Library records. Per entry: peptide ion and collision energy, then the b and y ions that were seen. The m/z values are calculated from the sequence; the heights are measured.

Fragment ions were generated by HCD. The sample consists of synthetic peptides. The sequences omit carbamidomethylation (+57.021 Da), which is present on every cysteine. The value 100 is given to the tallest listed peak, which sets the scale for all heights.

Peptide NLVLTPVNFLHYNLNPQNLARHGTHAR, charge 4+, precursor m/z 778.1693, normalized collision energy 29
175.119 2 y1
181.100 1 y5(3+)
228.134 59 b2
327.203 62 b3
440.287 7 b4
453.244 1 y8(2+)
453.245 1 y12(3+)
541.334 4 b5
621.322 1 y16(3+)
667.009 2 y17(3+)
678.343 1 y6
679.363 4 y12(2+)
704.703 1 y18(3+)
736.385 4 y13(2+)
753.726 1 y19(3+)
791.741 5 y20(3+)
792.927 2 y14(2+)
824.763 3 y21(3+)
849.948 8 y15(2+)
857.114 100 y22(3+)
857.131 100 b22(3+)
890.797 61 y23(3+)
928.492 59 y24(3+)
931.480 11 y16(2+)
955.507 5 b25(3+)
961.514 39 y25(3+)
1000.010 18 y17(2+)
1056.552 8 y18(2+)
1130.086 4 y19(2+)
1187.107 4 y20(2+)
1236.641 2 y21(2+)
1285.168 9 y22(2+)
1285.193 9 b22(2+)
1335.692 2 y23(2+)

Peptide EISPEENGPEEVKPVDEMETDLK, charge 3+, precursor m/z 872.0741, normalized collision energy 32
147.113 32 y1
243.134 24 b2
260.197 50 y2
375.224 8 y3
476.271 11 y4
588.776 20 y10(2+)
605.314 9 y5
736.355 12 y6
766.879 13 y13(2+)
865.397 17 y7
908.438 31 y16(2+)
965.459 37 y17(2+)
980.424 19 y8
1029.980 23 y18(2+)
1079.493 11 y9
1094.502 13 y19(2+)
1143.028 33 y20(2+)
1176.545 100 y10
1186.544 40 y21(2+)
1304.640 13 y11

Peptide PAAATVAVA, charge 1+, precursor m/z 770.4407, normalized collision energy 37
169.097 43 b2
189.123 2 y2
240.134 100 b3
311.171 59 b4
412.219 31 b5
511.287 11 b6
582.325 9 b7

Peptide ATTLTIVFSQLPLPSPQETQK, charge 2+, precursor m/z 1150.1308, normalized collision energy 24
147.113 1 y1
275.171 3 y2
376.219 5 y3
387.224 2 b4
488.271 6 b5
505.262 2 y4
601.356 8 b6
700.424 13 b7
730.373 22 y6
817.405 2 y7
847.492 6 b8
914.458 49 y8
934.524 4 b9
1027.542 5 y9
1062.583 8 b10
1124.595 100 y10
1175.667 23 b11
1237.679 19 y11
1365.737 6 y12
1385.804 4 b13
1452.769 14 y13
1569.889 2 b15
1599.838 14 y14
1698.906 8 y15

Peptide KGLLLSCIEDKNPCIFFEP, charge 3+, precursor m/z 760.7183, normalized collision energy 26
116.071 100 y1
245.113 5 y2
412.292 8 b4
525.376 12 b5
686.369 18 b12(2+)
772.439 8 b7
814.910 24 b14(2+)
871.452 83 b15(2+)
885.523 7 b8
944.987 63 b16(2+)
1018.521 38 b17(2+)
1083.042 70 b18(2+)
1129.592 9 b10

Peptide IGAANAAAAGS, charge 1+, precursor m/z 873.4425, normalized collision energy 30
171.113 6 b2
234.108 7 y3
242.150 29 b3
305.146 8 y4
313.187 26 b4
376.183 11 y5
427.230 41 b5
498.267 73 b6
569.304 100 b7
640.341 98 b8
711.378 51 b9
768.400 16 b10

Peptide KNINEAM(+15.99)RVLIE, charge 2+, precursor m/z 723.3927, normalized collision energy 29
148.060 57 y1
261.145 26 y2
487.248 28 b8(2+)
536.782 31 b9(2+)
593.324 100 b10(2+)
649.866 95 b11(2+)
847.471 21 y7
1090.556 37 y9
1203.640 35 y10
1317.683 29 y11

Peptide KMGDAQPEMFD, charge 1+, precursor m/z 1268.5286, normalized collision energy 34
260.143 7 b2
281.113 12 y2
317.164 8 b3
412.154 11 y3
432.191 39 b4
631.287 100 b6
638.249 69 y5
728.340 7 b7
766.308 4 y6
857.382 26 b8
988.423 20 b9
1135.491 14 b10